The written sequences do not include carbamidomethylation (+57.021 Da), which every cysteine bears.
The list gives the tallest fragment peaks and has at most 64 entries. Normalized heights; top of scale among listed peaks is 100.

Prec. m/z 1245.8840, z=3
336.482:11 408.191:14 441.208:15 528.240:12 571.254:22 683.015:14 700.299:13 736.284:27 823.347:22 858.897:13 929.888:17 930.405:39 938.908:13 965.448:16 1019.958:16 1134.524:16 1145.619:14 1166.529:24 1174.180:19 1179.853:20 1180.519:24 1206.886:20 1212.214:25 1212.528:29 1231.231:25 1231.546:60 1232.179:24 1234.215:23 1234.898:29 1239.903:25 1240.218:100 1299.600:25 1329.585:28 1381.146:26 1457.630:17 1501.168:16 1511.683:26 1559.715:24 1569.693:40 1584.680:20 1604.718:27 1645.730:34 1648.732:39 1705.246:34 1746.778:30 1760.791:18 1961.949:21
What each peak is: -
Rank 1: unassigned
Neutral mass: 3734.630 Da

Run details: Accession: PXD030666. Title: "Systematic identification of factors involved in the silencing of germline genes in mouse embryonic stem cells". Sample from Mus musculus. Lysis in Tris/NaCl/Triton buffer with sonication; anti-USP7 immunoprecipitation on Protein A/G magnetic beads; SDS elution; trypsin digestion; nanoLC-MS/MS on EASY-nLC 1000 coupled to a Q Exactive Plus. The sample: material: embryonic stem cells; genotype: Usp7 knockout; treatment: anti-USP7 immunoprecipitation; extract: USP7 immunoprecipitate. Peptides were produced with trypsin as the protease. Mass spectrometer used: Q Exactive Plus.